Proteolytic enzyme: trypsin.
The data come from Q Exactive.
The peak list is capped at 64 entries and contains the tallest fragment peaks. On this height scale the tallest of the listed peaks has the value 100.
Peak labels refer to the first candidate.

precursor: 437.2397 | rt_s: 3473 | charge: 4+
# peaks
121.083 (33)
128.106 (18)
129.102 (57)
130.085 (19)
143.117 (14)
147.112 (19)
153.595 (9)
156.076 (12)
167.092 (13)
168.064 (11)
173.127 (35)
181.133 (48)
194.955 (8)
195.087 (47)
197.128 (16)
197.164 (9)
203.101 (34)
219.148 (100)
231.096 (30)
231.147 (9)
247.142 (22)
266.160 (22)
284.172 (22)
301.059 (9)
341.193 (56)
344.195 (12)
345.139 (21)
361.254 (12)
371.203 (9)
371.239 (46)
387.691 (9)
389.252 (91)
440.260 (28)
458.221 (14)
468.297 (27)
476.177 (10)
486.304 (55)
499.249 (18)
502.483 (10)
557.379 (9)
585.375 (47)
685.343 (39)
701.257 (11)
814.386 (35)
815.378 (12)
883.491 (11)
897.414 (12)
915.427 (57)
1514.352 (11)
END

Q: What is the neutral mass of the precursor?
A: Result 1744.930 Da; calc: (m/z − 1.00728) × 4.

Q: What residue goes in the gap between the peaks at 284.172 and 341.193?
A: The observed gap, 57.021, agrees with the residue mass of glycine (G), 57.021.

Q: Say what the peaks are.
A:
129.102,y1-H2O
130.085,y1-NH3
147.112,y1
167.092,int(GH-CO)
195.087,int(GH)
197.128,int(PV)
203.101,int(TE-CO)
219.148,int(VF-CO)
231.096,int(TE)
247.142,int(VF)
266.160,y2-H2O
284.172,y2
341.193,y3
344.195,int(PVF)
345.139,int(TEN)
371.239,b3-H2O
389.252,b3
440.260,y4
458.221,y8 2+
468.297,b4-H2O
476.177,int(TENM)
486.304,b4
557.379,a5
585.375,b5
685.343,y6
814.386,y7
915.427,y8

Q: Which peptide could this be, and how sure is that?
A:
- KFIPVFVTENMVGHK, 0.99